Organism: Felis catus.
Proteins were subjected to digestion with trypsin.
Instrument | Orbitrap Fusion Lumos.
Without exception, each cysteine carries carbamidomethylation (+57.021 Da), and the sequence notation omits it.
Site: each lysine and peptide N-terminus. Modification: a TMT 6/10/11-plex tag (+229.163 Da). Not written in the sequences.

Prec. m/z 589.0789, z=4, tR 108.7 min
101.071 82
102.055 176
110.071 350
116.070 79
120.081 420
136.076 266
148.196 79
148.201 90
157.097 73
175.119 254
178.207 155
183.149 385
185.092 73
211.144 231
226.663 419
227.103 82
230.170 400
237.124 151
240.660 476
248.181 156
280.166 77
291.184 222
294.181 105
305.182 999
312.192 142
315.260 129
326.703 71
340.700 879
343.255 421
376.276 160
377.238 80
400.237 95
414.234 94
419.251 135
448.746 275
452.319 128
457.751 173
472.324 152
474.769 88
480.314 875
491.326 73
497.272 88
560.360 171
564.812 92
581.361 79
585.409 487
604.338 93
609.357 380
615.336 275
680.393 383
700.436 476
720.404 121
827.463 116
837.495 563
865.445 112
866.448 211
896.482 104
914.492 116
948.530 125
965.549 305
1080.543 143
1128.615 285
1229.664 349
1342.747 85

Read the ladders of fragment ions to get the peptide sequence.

Precursor neutral mass is 2352.286 Da (m/z 589.0789, charge state 4+).

We read the y series from the C-terminus, starting from water plus a proton (19.018):
y1 175.119: +156.101 = R
y ion 472.324: +297.205 = a stretch of undetermined residues
y ion 585.409: +113.085 = L/I
y ion 700.436: +115.027 = D
y ion 837.495: +137.059 = H
y ion 965.549: +128.054 = Q
y ion 1128.615: +163.066 = Y
y ion 1229.664: +101.049 = T
y ion 1342.747: +113.083 = L/I
Last y ion to whole peptide (MH+): 1010.55 = a stretch of undetermined residues

The b series is read from the N-terminus and starts from a proton (1.007):
b1 343.255: +342.248 = L/I with the terminal +229.16
b2 480.314: +137.059 = H
b3 609.357: +129.043 = E
b4 680.393: +71.036 = A
b5 827.463: +147.070 = F
b6 914.492: +87.029 = S

Across the two ladders, b 914.492 to the complement of y 1342.747: 97.06 = P

Sequence with mass gaps: LHEAFSPLTYQHDL[297.205]R. I and L are not distinguished.

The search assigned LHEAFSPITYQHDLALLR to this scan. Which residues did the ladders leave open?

297.205 = ALL (calculated 297.205)
Calculated mass 2352.279 Da; observed 2352.286 Da.

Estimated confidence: 99%
Ions assigned:
175.119 → y1
472.324 → y4
585.409 → y5
700.436 → y6
837.495 → y7
419.251 → y7++
965.549 → y8
1128.615 → y9
564.812 → y9++
1229.664 → y10
615.336 → y10++
1342.747 → y11
720.404 → y12++
343.255 → b1
480.314 → b2
240.660 → b2++
609.357 → b3
305.182 → b3++
680.393 → b4
340.700 → b4++
827.463 → b5
414.234 → b5++
914.492 → b6
457.751 → b6++
948.530 → y8-NH3
474.769 → y8-NH3++
896.482 → b6-H2O
448.746 → b6-H2O++
497.272 → b7-H2O++
604.338 → b9-H2O++
315.260 → a1
452.319 → a2
581.361 → a3
157.097 → int SP-CO
183.149 → int PI-CO
185.092 → int SP
211.144 → int PI
294.181 → int PIT-H2O
312.192 → int PIT
101.071 → Q immonium
102.055 → E immonium
110.071 → H immonium
120.081 → F immonium
136.076 → Y immonium
230.170 → whole tag